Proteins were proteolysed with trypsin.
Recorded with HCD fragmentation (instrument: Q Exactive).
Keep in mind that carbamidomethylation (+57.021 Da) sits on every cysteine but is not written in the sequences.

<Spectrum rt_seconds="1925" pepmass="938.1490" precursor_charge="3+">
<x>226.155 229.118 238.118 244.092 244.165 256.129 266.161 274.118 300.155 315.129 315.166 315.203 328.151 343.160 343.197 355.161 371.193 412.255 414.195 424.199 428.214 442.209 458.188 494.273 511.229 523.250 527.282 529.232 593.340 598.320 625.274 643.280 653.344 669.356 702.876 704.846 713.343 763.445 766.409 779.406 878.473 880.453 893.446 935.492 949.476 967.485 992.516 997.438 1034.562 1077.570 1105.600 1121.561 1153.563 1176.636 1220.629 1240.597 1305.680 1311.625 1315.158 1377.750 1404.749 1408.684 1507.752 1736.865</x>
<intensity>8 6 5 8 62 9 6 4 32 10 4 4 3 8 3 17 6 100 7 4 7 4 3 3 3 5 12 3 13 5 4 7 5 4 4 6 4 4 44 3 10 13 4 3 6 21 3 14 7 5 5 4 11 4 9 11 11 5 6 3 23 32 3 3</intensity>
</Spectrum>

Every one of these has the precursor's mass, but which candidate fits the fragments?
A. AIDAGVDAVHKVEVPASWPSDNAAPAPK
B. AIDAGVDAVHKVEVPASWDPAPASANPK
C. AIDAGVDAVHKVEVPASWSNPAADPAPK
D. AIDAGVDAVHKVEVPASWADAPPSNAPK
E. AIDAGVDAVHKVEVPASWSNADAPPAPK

Final answer: C, AIDAGVDAVHKVEVPASWSNPAADPAPK.

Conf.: very strong
Assigned peaks: 226.155 (y2-H2O); 229.118 (int ID); 238.118 (int PAS-H2O); 244.092 (int DAG); 244.165 (y2); 256.129 (int PAS); 266.161 (int HK); 274.118 (int SW); 300.155 (b3); 315.203 (y3); 343.160 (int DAGV); 343.197 (a4); 355.161 (int PAAD); 371.193 (b4); 412.255 (y4); 428.214 (b5); 442.209 (int PASW); 494.273 (int HKVE); 523.250 (int PAADPA); 527.282 (b6); 598.320 (y6); 643.280 (int PASWSN); 653.344 (b13^2); 669.356 (y7); 702.876 (b14^2); 704.846 (y14^2); 713.343 (b8); 766.409 (y8); 880.453 (y9); 949.476 (b10); 967.485 (y10); 1077.570 (b11); 1153.563 (y11); 1176.636 (b12); 1240.597 (y12); 1305.680 (b13); 1311.625 (y13); 1404.749 (b14); 1408.684 (y14); 1507.752 (y15)